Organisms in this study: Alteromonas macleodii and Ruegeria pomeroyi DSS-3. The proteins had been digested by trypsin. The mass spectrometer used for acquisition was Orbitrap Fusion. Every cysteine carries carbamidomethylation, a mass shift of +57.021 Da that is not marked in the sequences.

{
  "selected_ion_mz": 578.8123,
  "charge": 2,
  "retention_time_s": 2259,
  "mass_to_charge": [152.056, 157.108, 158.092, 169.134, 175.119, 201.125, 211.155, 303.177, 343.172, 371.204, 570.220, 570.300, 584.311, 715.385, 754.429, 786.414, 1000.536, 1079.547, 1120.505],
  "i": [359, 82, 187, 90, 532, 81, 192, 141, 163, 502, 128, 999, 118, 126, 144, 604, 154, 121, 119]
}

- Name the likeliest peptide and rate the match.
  {"RVDAAAGLNNR": 0.99}

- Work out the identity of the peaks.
  157.108  y1-H2O
158.092  y1-NH3
175.119  y1
371.204  b3
570.300  precursor-NH3^2
584.311  b6
715.385  y7
754.429  b8
786.414  y8
1000.536  y10

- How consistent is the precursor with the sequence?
  Theory gives m/z 578.8127; the error is then -0.7 ppm.